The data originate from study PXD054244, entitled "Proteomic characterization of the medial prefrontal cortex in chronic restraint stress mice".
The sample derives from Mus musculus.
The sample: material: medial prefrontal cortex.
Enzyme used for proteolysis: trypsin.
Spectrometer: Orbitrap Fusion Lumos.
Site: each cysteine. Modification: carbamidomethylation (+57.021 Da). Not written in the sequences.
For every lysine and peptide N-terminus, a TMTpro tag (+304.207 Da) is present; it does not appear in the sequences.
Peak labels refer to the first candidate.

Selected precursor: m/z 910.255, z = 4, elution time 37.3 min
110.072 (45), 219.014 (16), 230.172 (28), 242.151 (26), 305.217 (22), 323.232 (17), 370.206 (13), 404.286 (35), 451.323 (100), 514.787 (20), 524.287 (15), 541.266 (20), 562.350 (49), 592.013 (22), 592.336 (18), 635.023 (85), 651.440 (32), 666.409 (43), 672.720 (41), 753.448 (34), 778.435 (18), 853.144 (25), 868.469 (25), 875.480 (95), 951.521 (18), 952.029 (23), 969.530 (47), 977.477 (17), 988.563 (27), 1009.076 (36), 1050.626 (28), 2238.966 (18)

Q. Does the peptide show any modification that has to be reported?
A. No, nothing to report.

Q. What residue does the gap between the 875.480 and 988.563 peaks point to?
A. The spacing comes out at 113.083. That corresponds to leucine or isoleucine (L/I), residue mass 113.084.

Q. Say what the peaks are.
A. 110.072 immonium H | 305.217 tag ion | 404.286 b1 | 451.323 y1 | 541.266 int. PITND | 562.350 b3 | 592.013 b11+++ | 635.023 b12+++ | 666.409 y3 | 672.720 b13+++ | 753.448 y4 | 778.435 int. SEKE | 868.469 y5 | 875.480 b6 | 951.521 y6-H2O | 952.029 b12++ | 969.530 y6 | 988.563 b7

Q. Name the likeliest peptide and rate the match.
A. VGTPTDIHSEKELPITNDITDSSQK
Confidence: very strong, 99%